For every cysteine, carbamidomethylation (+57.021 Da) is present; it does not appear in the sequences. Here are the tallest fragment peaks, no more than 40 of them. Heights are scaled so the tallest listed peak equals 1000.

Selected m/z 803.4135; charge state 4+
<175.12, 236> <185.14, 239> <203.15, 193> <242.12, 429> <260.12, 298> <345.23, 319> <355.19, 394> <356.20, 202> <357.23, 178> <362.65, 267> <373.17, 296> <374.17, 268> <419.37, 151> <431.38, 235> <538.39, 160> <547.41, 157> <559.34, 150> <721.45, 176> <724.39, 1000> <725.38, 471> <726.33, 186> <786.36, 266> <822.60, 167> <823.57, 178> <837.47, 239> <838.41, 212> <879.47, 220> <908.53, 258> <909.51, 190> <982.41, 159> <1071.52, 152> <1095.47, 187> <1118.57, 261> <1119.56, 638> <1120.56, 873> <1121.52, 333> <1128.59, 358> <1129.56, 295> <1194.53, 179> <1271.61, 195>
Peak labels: 175.12 y1; 185.14 b2-H2O; 203.15 b2; 242.12 b3-H2O; 260.12 b3; 345.23 a4; 355.19 b4-H2O; 362.65 y6²⁺; 373.17 b4; 419.37 y3 or y7²⁺; 724.39 y6; 725.38 y6 M+1; 837.47 y7; 908.53 y8; 909.51 y8 M+1; 1071.52 y9; 1128.59 y10; 1129.56 y10 M+1; 1271.61 y11
Peptide candidates: {"TTGIVLDSGDGVTHNVPIYE[Methyl]GYALPHAIMR": "less likely"}
Neutral mass: 3209.625 Da

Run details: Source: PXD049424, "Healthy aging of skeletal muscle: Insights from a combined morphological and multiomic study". The sample under study is from Homo sapiens. The sample: material: skeletal muscle biopsy; clinical group: healthy (no neuromuscular disorder); extract: whole tissue protein lysate, tryptic digest. Protein cleavage by trypsin. Peptides were fragmented with HCD and the spectra were recorded on Orbitrap Fusion Lumos. Low-resolution MS/MS; allow 0.5 m/z on fragment masses.